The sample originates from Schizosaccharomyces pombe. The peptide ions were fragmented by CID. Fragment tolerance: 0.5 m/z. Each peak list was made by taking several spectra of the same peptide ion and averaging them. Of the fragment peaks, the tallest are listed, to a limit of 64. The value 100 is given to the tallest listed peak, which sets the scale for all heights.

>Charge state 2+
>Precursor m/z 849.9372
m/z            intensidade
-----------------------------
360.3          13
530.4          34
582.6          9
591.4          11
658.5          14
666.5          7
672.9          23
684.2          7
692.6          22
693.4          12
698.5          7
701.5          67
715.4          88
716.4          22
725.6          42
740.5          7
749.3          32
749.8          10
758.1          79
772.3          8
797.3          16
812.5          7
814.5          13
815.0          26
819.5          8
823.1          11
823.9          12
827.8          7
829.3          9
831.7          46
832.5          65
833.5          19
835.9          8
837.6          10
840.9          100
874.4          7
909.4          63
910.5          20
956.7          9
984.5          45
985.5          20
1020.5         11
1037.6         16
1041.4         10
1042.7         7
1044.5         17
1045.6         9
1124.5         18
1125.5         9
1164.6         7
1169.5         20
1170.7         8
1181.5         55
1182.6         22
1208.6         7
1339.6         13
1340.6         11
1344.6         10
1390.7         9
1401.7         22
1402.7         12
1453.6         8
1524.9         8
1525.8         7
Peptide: AIIGYGSQGHGQGLNAR
How sure: 0.99
Mods: none
Calculated mass: 1697.8598 Da
Intensity explained: 67%
Cleavages seen: 14 of 16
Taxon: Schizosaccharomyces pombe
Fragment ions: 360.3 (y3); 530.4 (y5); 591.4 (y12^2); 658.5 (y6); 672.9 (y13^2); 698.5 (y7-NH3); 701.5 (y14^2); 715.4 (y7); 716.4 (y7+i); 758.1 (y15^2); 772.3 (b8-H2O); 814.5 (y16^2); 829.3 (b9-H2O); 840.9 (p-H2O^2); 909.4 (y9); 910.5 (y9+i); 984.5 (b10); 985.5 (b10+i); 1020.5 (y10-NH3); 1037.6 (y10); 1041.4 (b11); 1124.5 (y11); 1125.5 (y11+i); 1164.6 (y12-NH3); 1169.5 (b12); 1170.7 (b12+i); 1181.5 (y12); 1182.6 (y12+i); 1208.6 (b13-H2O); 1339.6 (b14); 1340.6 (b14+i); 1344.6 (y13); 1401.7 (y14); 1402.7 (y14+i); 1453.6 (b15); 1524.9 (b16); 1525.8 (b16+i)